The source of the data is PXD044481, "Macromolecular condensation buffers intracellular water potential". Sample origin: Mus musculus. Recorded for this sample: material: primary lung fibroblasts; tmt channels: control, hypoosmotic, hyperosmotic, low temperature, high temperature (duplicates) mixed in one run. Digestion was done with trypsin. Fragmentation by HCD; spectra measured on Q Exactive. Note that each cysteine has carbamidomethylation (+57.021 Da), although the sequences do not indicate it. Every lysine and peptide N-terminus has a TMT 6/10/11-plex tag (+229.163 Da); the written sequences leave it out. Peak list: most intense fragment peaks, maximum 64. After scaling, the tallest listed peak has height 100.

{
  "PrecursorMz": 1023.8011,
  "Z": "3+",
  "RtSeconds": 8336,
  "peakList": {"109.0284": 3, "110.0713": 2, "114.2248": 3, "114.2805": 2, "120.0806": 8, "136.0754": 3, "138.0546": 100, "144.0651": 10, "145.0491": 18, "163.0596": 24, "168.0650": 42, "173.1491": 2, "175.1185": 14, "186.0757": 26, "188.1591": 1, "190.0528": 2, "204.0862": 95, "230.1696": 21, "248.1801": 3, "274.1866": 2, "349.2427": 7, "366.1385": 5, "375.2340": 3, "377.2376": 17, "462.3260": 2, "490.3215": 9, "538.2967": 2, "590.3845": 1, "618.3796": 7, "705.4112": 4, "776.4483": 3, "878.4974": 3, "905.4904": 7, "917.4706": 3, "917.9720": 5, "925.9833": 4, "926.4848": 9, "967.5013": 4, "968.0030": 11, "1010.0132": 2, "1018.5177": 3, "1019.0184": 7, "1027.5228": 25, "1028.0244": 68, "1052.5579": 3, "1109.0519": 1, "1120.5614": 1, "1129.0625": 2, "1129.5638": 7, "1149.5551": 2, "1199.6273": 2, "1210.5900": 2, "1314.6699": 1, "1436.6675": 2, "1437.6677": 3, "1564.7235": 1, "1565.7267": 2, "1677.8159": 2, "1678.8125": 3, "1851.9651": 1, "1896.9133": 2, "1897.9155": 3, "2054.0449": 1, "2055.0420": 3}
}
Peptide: FLQSAEFFN[Glycan:HexNAc2Hex5]YTVR isolated at M+2
Confidence in the match: high
Calculated mass: 3066.3794 Da
Intensity explained: 80%
Bond coverage: 12 of 12
Source protein: Multifunctional procollagen lysine hydroxylase and glycosyltransferase LH3 (Plod3, Q9R0E1)
Location: 58-70
Protein's organism: Mus musculus
Labelled peaks: 175.12 -> y1, 274.19 -> y2, 375.23 -> y3, 538.30 -> y4, 377.24 -> b1, 490.32 -> b2, 618.38 -> b3, 705.41 -> b4, 776.45 -> b5, 905.49 -> b6, 1052.56 -> b7, 1199.63 -> b8, 349.24 -> a1, 462.33 -> a2, 590.38 -> a3, 138.05 -> HexNAc fragment, 144.07 -> HexNAc fragment, 168.07 -> HexNAc-2H2O, 186.08 -> HexNAc-H2O, 204.09 -> HexNAc, 366.14 -> HexHexNAc, 925.98 -> Y0^2, 1027.52 -> Y1^2, 1129.06 -> Y2^2, 2054.04 -> Y1, 120.08 -> imm. F, 136.08 -> imm. Y, 230.17 -> tag ion, 926.48 -> Y0^2 iso1, 1028.02 -> Y1^2 iso1, 1129.56 -> Y2^2 iso1, 2055.04 -> Y1 iso1